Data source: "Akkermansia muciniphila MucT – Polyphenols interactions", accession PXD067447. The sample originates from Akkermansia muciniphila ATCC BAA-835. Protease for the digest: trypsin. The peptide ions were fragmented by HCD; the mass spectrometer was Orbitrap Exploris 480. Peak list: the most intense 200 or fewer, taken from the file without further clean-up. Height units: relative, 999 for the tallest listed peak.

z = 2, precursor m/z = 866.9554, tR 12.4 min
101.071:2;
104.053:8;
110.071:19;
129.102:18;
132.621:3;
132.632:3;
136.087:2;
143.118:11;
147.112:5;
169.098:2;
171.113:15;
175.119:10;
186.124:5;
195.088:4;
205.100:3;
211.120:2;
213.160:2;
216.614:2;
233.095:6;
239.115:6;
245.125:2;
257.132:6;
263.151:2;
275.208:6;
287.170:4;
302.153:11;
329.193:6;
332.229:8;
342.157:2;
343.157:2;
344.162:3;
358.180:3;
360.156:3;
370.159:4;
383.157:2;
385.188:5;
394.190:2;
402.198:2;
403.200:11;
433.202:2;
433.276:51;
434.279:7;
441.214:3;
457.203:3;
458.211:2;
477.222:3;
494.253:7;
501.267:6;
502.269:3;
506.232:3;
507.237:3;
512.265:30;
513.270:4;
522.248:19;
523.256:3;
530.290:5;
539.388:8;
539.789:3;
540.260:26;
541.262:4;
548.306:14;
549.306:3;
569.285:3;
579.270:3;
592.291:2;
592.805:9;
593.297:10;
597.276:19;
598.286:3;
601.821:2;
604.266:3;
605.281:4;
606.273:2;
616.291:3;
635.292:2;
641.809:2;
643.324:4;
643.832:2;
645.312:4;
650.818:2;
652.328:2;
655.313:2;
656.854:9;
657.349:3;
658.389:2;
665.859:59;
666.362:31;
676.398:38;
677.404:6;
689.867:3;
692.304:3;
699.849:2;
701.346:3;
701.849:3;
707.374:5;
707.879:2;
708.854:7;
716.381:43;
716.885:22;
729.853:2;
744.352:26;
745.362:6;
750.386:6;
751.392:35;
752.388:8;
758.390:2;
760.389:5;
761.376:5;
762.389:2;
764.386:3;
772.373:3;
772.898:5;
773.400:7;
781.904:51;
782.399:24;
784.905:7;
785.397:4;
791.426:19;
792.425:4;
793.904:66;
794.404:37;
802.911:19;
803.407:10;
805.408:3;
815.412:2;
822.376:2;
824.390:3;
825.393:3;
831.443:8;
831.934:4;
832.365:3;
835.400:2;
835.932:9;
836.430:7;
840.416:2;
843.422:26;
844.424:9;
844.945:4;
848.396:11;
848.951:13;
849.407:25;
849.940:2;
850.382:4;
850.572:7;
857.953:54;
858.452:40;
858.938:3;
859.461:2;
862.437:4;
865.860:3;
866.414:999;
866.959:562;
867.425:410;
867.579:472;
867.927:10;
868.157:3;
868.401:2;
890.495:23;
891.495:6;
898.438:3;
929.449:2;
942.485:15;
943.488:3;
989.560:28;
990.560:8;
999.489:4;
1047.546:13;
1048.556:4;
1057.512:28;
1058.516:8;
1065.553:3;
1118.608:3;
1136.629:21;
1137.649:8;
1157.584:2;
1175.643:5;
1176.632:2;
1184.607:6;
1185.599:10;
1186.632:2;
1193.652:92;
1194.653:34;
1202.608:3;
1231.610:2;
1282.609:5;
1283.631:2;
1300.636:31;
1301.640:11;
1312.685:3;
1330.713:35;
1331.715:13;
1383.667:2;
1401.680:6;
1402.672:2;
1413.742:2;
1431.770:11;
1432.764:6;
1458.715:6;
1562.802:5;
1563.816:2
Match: AVMTHGFVVDKDTGKK (firm)
Modified residues: none | Molecular formula: C76H125N21O23S | Theoretical neutral mass: 1731.8978 Da | Mass error: -0.9 ppm | Intensity explained: 45% | Bonds covered: 15 of 15 | Protein: Isoleucine--tRNA ligase (ileS, B2UM84) | Order not fixed by the main ion series: none
Ions assigned:
- immonium M, 104.05
- immonium H, 110.07
- y1-18, 129.10
- a2, 143.12
- y1, 147.11
- b2, 171.11
- internal GK, 186.12
- internal HG, 195.09
- internal MT-28, 205.10
- internal TH-28, 211.12
- internal MT, 233.10
- internal TH, 239.12
- y2, 275.21
- internal TGK, 287.17
- b3, 302.15
- y3, 332.23
- internal HGF, 342.16
- b4-18, 385.19
- internal KDTG, 402.20
- b4, 403.20
- y4, 433.28
- y4 M+1, 434.28
- a5, 512.27
- a5 M+1, 513.27
- b5-18, 522.25
- b5-18 M+1, 523.26
- y5-18, 530.29
- b5, 540.26
- b5 M+1, 541.26
- y5, 548.31
- y5 M+1, 549.31
- a6, 569.29
- b6-18, 579.27
- b6, 597.28
- b12-18^2+, 641.81
- b12^2+, 650.82
- y12-18^2+, 656.85
- y6-18, 658.39
- y12^2+, 665.86
- y12^2+ M+1, 666.36
- y6, 676.40
- y6 M+1, 677.40
- b13^2+, 701.35
- b13^2+ M+1, 701.85
- y13-18^2+, 707.37
- y13-18^2+ M+1, 707.88
- y13^2+, 716.38
- y13^2+ M+1, 716.89
- b14^2+, 729.85
- b7, 744.35
- b7 M+1, 745.36
- y14-18^2+, 772.90
- y14-18^2+ M+1, 773.40
- y14^2+, 781.90
- y14^2+ M+1, 782.40
- b15-18^2+, 784.91
- y7, 791.43
- y7 M+1, 792.43
- b15^2+, 793.90
- b15^2+ M+1, 794.40
- y15^2+, 831.44
- b8, 843.42
- b8 M+1, 844.42
- parent-18^2+, 857.95
- parent-18^2+ M+1, 858.45
- parent^2+, 866.96
- y8, 890.50
- y8 M+1, 891.50
- b9, 942.49
- b9 M+1, 943.49
- y9, 989.56
- y9 M+1, 990.56
- b10, 1057.51
- b10 M+1, 1058.52
- y10, 1136.63
- y11-18, 1175.64
- b11, 1185.60
- y11, 1193.65
- y11 M+1, 1194.65
- b12, 1300.64
- b12 M+1, 1301.64
- y12, 1330.71
- y12 M+1, 1331.72
- b13-18, 1383.67
- b13, 1401.68
- b13 M+1, 1402.67
- y13-18, 1413.74
- y13, 1431.77
- y13 M+1, 1432.76
- b14, 1458.72
- y14, 1562.80
- y14 M+1, 1563.82